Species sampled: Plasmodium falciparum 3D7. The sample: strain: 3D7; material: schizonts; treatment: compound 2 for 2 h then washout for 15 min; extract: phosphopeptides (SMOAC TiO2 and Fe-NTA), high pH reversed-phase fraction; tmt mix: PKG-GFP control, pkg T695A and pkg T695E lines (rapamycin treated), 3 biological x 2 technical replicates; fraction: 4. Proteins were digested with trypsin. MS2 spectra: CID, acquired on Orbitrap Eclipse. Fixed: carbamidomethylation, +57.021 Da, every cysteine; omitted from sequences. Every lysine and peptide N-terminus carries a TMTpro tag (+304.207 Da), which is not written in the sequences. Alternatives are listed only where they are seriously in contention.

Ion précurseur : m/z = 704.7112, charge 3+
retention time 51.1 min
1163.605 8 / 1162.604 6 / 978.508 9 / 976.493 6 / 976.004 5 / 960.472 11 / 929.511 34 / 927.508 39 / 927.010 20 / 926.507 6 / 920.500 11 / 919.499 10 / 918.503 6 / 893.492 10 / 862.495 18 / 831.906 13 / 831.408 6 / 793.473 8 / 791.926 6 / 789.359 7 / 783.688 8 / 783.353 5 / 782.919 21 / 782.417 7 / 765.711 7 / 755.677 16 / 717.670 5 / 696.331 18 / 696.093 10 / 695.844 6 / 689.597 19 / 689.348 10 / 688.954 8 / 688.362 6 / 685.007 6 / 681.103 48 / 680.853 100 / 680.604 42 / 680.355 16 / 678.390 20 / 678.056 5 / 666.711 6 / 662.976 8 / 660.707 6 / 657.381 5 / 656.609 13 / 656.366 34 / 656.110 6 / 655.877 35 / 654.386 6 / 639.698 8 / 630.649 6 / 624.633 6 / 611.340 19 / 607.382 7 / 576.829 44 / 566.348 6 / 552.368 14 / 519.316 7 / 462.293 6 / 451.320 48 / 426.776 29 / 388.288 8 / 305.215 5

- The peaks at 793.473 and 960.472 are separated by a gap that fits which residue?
  Observed difference: 166.999. Matching residue: serine (S) with phosphorylation. Residue mass: 166.998.

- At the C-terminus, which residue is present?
  Residue: lysine (K).

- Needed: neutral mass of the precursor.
  Take the m/z, subtract 1.00728, multiply what remains by 3, and you get 2111.112 Da.

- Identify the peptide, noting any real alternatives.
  {"KDANDS(+79.97)INDK": "99%"}

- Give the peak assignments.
  cleaved tag: 305.215
b2²⁺: 426.776
y1: 451.320
b3²⁺: 462.293
b4²⁺: 519.316
y2: 566.348
b5²⁺: 576.829
b6-H3PO4²⁺: 611.340
b9-H3PO4²⁺: 782.417
y4: 793.473
b9²⁺: 831.408
y5-H3PO4: 862.495
y5: 960.472
y8-H3PO4: 1162.604
y8-H3PO4 13C: 1163.605

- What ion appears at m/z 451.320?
  The ion at m/z 451.320 is y1, corresponding to the last residue (K), charge 1+.

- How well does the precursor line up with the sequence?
  From the calculated m/z, 704.7100, an error of +1.7 ppm follows.